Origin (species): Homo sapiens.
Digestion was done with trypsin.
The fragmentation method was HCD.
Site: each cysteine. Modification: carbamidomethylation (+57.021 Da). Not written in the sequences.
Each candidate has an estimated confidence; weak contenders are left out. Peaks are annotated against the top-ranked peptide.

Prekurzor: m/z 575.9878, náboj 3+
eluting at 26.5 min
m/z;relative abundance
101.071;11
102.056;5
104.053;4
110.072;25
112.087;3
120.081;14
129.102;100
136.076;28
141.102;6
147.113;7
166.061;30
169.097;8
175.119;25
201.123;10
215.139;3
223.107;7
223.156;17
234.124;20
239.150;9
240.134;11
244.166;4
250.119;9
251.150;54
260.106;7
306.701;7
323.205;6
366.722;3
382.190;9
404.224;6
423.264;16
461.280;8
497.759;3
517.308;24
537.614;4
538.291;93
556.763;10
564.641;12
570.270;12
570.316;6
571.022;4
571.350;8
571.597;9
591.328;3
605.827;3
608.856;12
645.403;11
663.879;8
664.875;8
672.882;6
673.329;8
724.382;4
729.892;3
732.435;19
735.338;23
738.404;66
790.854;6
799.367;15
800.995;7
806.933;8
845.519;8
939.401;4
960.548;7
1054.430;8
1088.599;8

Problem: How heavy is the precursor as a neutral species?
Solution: Neutral mass: 1724.942 Da; formula: (m/z − 1.00728) × 3.

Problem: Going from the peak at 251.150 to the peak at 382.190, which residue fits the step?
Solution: Measured gap 131.040 versus residue mass 131.040: a match to methionine (M).

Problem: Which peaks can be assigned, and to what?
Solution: {"175.12": "y(1)+", "404.22": "y(3)+", "517.31": "y(4)+", "645.40": "y(5)+", "323.21": "y(5)++", "732.44": "y(6)+", "366.72": "y(6)++", "845.52": "y(7)+", "423.26": "y(7)++", "960.55": "y(8)+", "1088.60": "y(9)+", "608.86": "y(10)++", "672.88": "y(11)++", "738.40": "y(12)++", "806.93": "y(13)++", "538.29": "y(13)+++", "251.15": "b(2)+", "382.19": "b(3)+", "497.76": "b(8)++", "663.88": "y(11)-H2O++", "729.89": "y(12)-NH3++", "223.16": "a(2)+", "101.07": "imm Q", "104.05": "imm M", "110.07": "imm H", "112.09": "imm R-NH3"}

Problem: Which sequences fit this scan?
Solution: IHMQKQDLSKLQTR (almost certain, 99%)